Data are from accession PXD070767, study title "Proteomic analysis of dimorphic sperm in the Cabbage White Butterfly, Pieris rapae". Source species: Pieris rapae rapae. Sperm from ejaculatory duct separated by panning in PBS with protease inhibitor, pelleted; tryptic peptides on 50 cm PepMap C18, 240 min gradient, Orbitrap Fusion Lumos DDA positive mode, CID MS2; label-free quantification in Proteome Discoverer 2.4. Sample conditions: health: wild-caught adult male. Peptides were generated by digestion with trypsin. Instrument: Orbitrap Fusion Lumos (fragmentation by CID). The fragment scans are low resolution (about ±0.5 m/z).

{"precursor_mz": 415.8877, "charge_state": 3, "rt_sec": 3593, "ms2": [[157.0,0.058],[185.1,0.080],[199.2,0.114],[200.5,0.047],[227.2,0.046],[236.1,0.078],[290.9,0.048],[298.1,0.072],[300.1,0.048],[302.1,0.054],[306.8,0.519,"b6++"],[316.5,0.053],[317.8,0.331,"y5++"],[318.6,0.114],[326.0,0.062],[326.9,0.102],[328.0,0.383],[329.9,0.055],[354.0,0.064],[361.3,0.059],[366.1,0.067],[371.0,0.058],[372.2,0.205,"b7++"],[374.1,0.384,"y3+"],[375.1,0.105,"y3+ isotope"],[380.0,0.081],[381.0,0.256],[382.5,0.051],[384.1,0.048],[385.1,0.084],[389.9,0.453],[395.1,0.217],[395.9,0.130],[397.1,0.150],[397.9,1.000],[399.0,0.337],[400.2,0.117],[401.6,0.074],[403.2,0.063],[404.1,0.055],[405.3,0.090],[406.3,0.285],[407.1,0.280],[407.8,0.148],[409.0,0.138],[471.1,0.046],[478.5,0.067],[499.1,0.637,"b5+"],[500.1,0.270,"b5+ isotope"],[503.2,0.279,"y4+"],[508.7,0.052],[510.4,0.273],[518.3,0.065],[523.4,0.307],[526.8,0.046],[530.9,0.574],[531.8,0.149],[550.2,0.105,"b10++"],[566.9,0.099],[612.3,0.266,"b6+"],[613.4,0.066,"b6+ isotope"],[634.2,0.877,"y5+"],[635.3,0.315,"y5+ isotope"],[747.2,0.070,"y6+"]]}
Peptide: AAQEVLMENIK
Certainty: 0.99
Close rivals: nothing close
Modifications: none; Calculated mass: 1244.6435 Da; Precursor mass error: -1.8 ppm; Explained intensity: 37%; Bond coverage: 5 of 10; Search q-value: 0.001; Neutral mass: 1244.641 Da; Order not shown by the fragments: A1-V5, N9-I10